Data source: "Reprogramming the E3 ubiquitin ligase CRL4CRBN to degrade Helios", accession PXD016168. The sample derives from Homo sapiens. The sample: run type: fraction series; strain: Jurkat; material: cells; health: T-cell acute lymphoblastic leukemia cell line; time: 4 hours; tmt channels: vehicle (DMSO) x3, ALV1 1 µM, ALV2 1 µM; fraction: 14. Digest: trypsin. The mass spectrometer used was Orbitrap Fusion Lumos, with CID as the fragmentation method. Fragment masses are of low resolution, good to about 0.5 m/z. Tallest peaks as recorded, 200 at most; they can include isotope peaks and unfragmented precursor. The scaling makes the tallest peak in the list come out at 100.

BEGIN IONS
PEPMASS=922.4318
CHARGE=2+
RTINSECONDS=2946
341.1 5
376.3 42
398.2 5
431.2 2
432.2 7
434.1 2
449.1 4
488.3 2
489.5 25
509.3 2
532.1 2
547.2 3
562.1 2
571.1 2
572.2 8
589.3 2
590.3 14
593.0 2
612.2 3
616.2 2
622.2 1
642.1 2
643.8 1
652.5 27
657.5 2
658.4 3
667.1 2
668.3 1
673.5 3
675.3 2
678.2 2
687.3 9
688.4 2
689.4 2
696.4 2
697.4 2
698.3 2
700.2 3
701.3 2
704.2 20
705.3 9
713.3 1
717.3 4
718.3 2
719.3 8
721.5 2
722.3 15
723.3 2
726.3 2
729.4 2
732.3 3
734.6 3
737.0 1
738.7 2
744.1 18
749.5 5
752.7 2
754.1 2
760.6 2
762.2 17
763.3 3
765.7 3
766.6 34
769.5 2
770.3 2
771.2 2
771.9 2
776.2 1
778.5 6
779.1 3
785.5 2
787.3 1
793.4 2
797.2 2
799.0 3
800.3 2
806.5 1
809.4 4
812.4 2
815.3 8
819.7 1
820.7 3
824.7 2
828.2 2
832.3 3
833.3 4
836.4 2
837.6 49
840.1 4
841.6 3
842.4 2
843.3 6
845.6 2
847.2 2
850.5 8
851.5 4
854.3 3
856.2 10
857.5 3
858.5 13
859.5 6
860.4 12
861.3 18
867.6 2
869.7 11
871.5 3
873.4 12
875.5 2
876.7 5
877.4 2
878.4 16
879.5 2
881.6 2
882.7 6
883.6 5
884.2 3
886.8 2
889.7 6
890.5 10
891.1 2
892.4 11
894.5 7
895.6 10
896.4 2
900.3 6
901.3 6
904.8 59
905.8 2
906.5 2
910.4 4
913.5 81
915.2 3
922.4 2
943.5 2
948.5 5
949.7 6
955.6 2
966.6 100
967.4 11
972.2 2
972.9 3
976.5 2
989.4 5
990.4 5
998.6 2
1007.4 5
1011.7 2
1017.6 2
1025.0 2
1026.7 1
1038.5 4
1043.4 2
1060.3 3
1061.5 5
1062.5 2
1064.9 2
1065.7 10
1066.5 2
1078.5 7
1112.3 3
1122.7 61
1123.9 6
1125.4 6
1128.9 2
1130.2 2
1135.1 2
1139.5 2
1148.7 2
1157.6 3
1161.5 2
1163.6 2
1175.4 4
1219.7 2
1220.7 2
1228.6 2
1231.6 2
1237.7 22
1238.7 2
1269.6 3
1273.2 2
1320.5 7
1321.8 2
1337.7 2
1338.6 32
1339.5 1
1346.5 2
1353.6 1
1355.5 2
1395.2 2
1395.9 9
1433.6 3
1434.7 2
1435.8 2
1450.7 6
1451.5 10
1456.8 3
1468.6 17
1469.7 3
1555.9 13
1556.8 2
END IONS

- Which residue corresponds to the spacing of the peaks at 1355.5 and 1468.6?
  The match is leucine or isoleucine (L/I): gap 113.1, residue mass 113.1.

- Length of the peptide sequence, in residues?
  Number of residues: 14.

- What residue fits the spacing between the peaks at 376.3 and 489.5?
  They sit 113.2 apart, and that matches leucine or isoleucine (L/I) (residue mass 113.1).

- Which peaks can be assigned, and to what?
  y1 376.3
b3-18 431.2
b3-17 432.2
b3 449.1
b4-18 488.3
y2 489.5
b5-17 590.3
y3 652.5
b6-18 704.2
b6 722.3
b6 M+1 723.3
y4-17 749.5
b7-17 762.2
b7-17 M+1 763.3
y4 766.6
y5 837.6
y13(2+) 858.5
b8-18 860.4
b8-17 861.3
b8 878.4
b8 M+1 879.5
prec-18(2+) 913.5
y6-18 948.5
y6 966.6
y6 M+1 967.4
b9-18 989.4
b9-17 990.4
b9 1007.4
b10-17 1061.5
b10-17 M+1 1062.5
y7 1065.7
y7 M+1 1066.5
b10 1078.5
y8 1122.7
y8 M+1 1123.9
b11-17 1175.4
y9-17 1220.7
y9 1237.7
y9 M+1 1238.7
y10 1338.6
y10 M+1 1339.5
b12 1355.5
y11 1395.9
b13-18 1450.7
b13 1468.6
b13 M+1 1469.7
y12 1555.9
y12 M+1 1556.8

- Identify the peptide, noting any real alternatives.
  QC(+57.02)C(+57.02)GTDGVEANYIK(+229.16) (confidence 99%)

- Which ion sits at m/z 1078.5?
  The peak at m/z 1078.5 is the ion b10, which here means the first 10 residues (QCCGTDGVEA), charge 1+.

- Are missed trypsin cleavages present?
  No missed cleavages.

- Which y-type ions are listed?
  y1, y2, y3, y4, y5, y6, y7, y8, y9, y10, y11, y12 and y13.

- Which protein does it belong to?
  Splicing factor 3B subunit 1 (SF3B1, O75533), residues 794 to 807.